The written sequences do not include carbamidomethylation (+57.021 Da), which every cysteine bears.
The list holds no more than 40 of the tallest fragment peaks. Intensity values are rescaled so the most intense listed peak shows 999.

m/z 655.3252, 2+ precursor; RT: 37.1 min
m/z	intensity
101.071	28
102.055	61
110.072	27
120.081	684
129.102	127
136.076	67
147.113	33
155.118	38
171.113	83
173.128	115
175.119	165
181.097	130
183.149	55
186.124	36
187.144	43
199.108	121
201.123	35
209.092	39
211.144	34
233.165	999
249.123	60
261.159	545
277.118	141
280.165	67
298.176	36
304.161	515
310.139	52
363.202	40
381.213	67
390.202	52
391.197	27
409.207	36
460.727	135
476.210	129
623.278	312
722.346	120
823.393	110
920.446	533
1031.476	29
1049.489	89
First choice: IFEPTVFGDER (very high, 99%)
Molecular formula: C60H88N14O19; Monoisotopic mass: 1308.6350 Da; Error: +0.6 ppm; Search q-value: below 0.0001; Source protein: dTDP-4-dehydrorhamnose 3,5-epimerase (rmlC, B6EPD4); Location: 13-23; Taxon: Aliivibrio salmonicida
Assignments: y1 at 175.119 | y2 at 304.161 | y4 at 476.210 | y5 at 623.278 | y6 at 722.346 | y7 at 823.393 | y8 at 920.446 | y8++ at 460.727 | y9 at 1049.489 | b2 at 261.159 | b3 at 390.202 | y9-H2O at 1031.476 | a2 at 233.165 | int(PT-CO) at 171.113 | int(TV-CO) at 173.128 | int(PT-H2O) at 181.097 | int(PT) at 199.108 | int(TV) at 201.123 | int(FE-CO) at 249.123 | int(FE) at 277.118 | int(PTV-H2O) at 280.165 | int(PTV) at 298.176 | imm. E at 102.055 | imm. F at 120.081

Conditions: The analysed material came from Aliivibrio salmonicida LFI1238. The study tests whether the fish pathogen Aliivibrio salmonicida LFI1238 can degrade and use chitin despite gene decay in its chitinolytic pathway. Proteomics was done on cultures grown on beta-chitin as the sole carbon source, split into supernatant, cell pellet and substrate-bound fractions, to detect the chitinase and lytic polysaccharide monooxygenases. Experimental condition: strain: LFI1238; medium: minimal medium with 1% beta-chitin as sole carbon source; time: mid-exponential phase. enzyme=trypsin. Instrument: Q Exactive, HCD.